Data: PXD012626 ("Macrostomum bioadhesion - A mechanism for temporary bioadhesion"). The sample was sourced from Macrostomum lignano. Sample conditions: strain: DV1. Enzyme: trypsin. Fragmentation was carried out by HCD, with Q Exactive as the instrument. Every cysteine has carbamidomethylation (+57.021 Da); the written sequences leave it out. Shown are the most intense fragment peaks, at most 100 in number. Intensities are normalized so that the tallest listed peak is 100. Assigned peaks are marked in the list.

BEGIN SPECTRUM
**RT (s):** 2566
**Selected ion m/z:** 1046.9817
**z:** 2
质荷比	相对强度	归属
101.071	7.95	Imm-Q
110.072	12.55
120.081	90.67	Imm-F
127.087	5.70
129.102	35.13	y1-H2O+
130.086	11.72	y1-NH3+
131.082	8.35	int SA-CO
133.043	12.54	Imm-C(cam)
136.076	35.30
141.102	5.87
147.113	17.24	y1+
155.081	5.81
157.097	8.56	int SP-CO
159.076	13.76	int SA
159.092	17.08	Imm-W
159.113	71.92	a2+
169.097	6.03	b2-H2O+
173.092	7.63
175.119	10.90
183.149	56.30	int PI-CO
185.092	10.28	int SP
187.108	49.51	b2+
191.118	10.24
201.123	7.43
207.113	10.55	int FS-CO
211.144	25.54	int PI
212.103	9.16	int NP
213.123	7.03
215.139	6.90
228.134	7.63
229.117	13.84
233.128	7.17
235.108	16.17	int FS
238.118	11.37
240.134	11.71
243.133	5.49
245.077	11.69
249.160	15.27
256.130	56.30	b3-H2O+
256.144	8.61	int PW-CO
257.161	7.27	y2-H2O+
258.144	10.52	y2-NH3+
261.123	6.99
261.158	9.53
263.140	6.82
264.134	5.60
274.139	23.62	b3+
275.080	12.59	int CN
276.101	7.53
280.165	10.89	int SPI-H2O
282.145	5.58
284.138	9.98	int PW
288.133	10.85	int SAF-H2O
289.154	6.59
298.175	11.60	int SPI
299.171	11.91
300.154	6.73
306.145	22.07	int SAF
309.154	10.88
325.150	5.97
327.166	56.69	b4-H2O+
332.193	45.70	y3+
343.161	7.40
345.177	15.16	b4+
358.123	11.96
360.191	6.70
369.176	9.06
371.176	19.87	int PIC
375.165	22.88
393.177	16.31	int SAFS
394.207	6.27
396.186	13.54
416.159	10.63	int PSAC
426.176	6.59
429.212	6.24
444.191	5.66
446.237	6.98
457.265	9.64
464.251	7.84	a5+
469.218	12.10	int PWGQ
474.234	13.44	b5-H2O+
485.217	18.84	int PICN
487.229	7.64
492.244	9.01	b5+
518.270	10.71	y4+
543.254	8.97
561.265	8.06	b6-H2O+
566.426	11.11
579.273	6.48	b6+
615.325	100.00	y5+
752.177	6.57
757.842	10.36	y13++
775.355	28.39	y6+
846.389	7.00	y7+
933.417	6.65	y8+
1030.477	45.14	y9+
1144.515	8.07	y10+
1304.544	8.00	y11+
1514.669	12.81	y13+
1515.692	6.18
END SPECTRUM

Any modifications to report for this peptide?
No, nothing to report.

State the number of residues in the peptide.
Residues: 19.

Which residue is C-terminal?
Lysine, symbol K.

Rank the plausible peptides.
SVSAFSPICNPSACPWGQK
P(correct): 0.99
Runners-up: none found

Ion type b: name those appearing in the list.
b2, b3, b4, b5 and b6.